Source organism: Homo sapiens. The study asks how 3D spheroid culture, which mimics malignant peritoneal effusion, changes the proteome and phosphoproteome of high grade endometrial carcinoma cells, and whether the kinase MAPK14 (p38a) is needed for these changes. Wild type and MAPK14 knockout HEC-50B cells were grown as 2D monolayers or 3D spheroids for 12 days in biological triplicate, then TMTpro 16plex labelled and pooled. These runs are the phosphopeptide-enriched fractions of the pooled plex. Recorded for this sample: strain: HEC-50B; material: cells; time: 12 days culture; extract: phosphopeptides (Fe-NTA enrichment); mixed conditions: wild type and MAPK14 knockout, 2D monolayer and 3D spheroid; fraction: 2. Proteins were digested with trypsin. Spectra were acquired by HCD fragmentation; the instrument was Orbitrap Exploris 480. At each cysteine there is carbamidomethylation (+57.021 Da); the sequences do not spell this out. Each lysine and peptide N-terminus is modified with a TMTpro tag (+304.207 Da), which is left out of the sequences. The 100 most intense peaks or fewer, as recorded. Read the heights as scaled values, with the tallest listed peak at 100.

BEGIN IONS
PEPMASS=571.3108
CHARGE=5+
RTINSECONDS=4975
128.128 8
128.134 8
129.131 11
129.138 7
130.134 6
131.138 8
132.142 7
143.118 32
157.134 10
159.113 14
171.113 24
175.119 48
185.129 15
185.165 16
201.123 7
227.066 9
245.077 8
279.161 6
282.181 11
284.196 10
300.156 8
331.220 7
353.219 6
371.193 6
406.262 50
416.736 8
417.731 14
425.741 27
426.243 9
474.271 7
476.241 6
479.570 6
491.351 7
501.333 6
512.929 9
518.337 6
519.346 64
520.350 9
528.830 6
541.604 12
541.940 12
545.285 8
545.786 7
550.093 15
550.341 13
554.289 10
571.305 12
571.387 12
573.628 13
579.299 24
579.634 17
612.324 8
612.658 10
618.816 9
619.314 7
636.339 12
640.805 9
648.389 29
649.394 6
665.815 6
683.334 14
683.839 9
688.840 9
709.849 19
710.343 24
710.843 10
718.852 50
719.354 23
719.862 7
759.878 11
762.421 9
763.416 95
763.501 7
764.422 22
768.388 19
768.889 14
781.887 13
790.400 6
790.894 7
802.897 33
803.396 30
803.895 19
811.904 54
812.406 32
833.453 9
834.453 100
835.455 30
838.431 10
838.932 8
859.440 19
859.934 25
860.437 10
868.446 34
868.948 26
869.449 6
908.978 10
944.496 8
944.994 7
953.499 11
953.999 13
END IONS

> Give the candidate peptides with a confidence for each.
TIEDAIAVLSVAEEAADRHPERR (prob. 99%)

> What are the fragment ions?
b5+ 834.453, b4+ 763.416, b2+ 519.346, y14++ 811.904, y12++ 718.852, b1+ 406.262, y1+ 175.119, y15++ 868.446, y14-H2O++ 802.897, int. AV-CO 143.118, y14++ 13C 812.406, b5+ 13C 835.455, y14-H2O++ 13C 803.396, b3+ 648.389, y6++ 425.741, y15++ 13C 868.948, y15-NH3++ 859.934, y12-NH3++ 710.343, y15+++ 579.299, int. AV 171.113, y12++ 13C 719.354, b4+ 13C 764.422, y15-H2O++ 859.440, y13++ 768.388, y14-H2O++ 13C2 803.895, y12-H2O++ 709.849, y15+++ 13C 579.634, int. AI 185.129, y11++ 683.334, y13++ 13C 768.889, y17++ 13C 953.999, y14+++ 13C 541.940, y14+++ 541.604, precursor^5 571.305, y17++ 953.499, y13-NH3++ 759.878, reporter 129.131, y12-NH3++ 13C 710.843, y9++ 554.289, y15-NH3++ 13C 860.437, int. IAV 284.196, y16+++ 13C 612.658, int. AI-CO 157.134, y16-H2O++ 908.978, y6++ 13C 426.243, int. ED-H2O 227.066, b2+ 13C 520.350, y11++ 13C 683.839, y10++ 618.816, y6-NH3+ 833.453, int. DAI 300.156, reporter 131.138, y17-H2O++ 944.496, y6-H2O++ 416.736, y9-H2O++ 545.285, int. ED 245.077, y16+++ 612.324, reporter 128.128, reporter 128.134, reporter 132.142, y2+ 331.220, a2+ 491.351, int. LS 201.123, y9-H2O++ 13C 545.786, y17-H2O++ 13C 944.994, y10++ 13C 619.314, reporter 129.138, y12++ 13C2 719.862, b2-H2O+ 501.333, b3+ 13C 649.394, y15++ 13C2 869.449, y12+++ 479.570, int. DAIA 371.193, y4++ 279.161, reporter 130.134